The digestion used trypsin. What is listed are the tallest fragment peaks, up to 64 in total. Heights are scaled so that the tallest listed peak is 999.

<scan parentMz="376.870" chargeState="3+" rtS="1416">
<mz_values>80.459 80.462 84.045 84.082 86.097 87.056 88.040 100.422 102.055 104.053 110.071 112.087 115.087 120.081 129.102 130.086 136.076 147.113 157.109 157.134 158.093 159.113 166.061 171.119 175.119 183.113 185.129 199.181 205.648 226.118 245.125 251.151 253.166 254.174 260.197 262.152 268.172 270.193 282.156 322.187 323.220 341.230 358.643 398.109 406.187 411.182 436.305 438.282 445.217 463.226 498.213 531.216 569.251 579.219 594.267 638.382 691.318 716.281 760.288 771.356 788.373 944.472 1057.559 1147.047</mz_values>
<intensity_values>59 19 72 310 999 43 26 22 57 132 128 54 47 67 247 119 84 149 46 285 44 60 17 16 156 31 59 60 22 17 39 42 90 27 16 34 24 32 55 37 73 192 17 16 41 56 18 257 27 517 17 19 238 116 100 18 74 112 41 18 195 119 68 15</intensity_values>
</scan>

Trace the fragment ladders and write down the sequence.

Precursor neutral mass is 1127.588 Da (m/z 376.870, charge state 3+).

y series, reading in from the C-terminus, initial value water plus a proton (19.018):
y1 175.119: +156.101 = R
y2 262.152: +87.033 = S
y4 463.226: +201.074 = a gap, perhaps N + S
y5 594.267: +131.041 = M
y6 691.318: +97.051 = P
y7 788.373: +97.055 = P
y8 944.472: +156.099 = R
y9 1057.559: +113.087 = L/I
MH+ - last y ion: 71.04 = A

b series, read from the N-terminus, starting from a proton (1.007):
b2 185.129: +184.122 = a gap, perhaps A + L/I
b3 341.230: +156.101 = R
b4 438.282: +97.052 = P

Together the steps give ALRPPM[gap 201.074]SR, with each open stretch written as its mass. Any L could be I.

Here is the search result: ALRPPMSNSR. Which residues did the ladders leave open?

The gap of 201.074 is SN, calculated 201.075.
Total: 1127.587 Da calculated, 1127.588 Da from the precursor.

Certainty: 99%
Explained peaks: y1 = 175.119 | y2 = 262.152 | y4 = 463.226 | y5 = 594.267 | y6 = 691.318 | y7 = 788.373 | y8 = 944.472 | y9 = 1057.559 | b2 = 185.129 | b3 = 341.230 | b3++ = 171.119 | b4 = 438.282 | b5++ = 268.172 | y1-H2O = 157.109 | y1-NH3 = 158.093 | y2-NH3 = 245.125 | y4-H2O = 445.217 | b3-H2O = 323.220 | a2 = 157.134 | int. LR = 270.193 | imm(L/I) = 86.097 | imm(N) = 87.056 | imm(M) = 104.053 | imm(R-NH3) = 112.087